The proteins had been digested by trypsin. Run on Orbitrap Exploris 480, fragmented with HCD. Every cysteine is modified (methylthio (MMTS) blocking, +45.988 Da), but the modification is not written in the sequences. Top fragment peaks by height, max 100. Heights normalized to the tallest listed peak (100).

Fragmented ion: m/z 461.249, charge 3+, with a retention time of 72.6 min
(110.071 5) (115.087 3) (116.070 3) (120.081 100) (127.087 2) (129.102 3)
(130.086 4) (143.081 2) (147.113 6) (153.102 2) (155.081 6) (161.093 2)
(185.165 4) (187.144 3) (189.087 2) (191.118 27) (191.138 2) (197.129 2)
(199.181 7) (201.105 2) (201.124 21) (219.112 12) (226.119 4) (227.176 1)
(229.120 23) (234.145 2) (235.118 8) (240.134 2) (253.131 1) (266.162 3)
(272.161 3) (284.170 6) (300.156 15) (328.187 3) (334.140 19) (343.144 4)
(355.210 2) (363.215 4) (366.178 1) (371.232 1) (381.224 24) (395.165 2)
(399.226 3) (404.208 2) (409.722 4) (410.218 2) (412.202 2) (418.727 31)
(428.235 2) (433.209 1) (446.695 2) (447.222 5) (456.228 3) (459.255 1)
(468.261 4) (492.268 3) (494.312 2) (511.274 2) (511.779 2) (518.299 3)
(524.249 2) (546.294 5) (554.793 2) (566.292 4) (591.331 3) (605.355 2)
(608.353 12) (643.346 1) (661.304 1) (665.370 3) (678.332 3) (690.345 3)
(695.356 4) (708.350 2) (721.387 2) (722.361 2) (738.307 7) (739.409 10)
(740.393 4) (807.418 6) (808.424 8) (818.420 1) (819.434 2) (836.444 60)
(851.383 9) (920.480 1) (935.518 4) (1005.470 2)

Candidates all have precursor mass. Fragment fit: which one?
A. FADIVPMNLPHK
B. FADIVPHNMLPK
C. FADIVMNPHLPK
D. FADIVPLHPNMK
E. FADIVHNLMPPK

Option A.

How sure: firm
Interpreted peaks: {"120.08": "F immonium", "836.44": "y7+", "418.73": "y7++", "191.12": "y3++", "381.22": "y3+", "229.12": "DI internal", "201.12": "DI-CO internal", "334.14": "b3+", "300.16": "ADI internal", "608.35": "y5+", "219.11": "b2+", "235.12": "PH internal", "147.11": "y1+", "284.17": "y2+", "447.22": "b4+", "110.07": "H immonium", "546.29": "b5+", "363.22": "y3-H2O+", "468.26": "y8++", "935.52": "y8+", "343.14": "PMN internal", "130.09": "y1-NH3+", "266.16": "y2-H2O+", "690.35": "PMNLPH internal", "399.23": "ADIV internal", "591.33": "y5-NH3+", "328.19": "DIV internal", "456.23": "PMNL internal", "518.30": "a5+", "129.10": "y1-H2O+", "494.31": "y4+", "410.22": "y7-NH3++", "722.36": "y6-NH3+", "201.11": "b2-H2O+", "197.13": "VP internal", "643.35": "b6+"}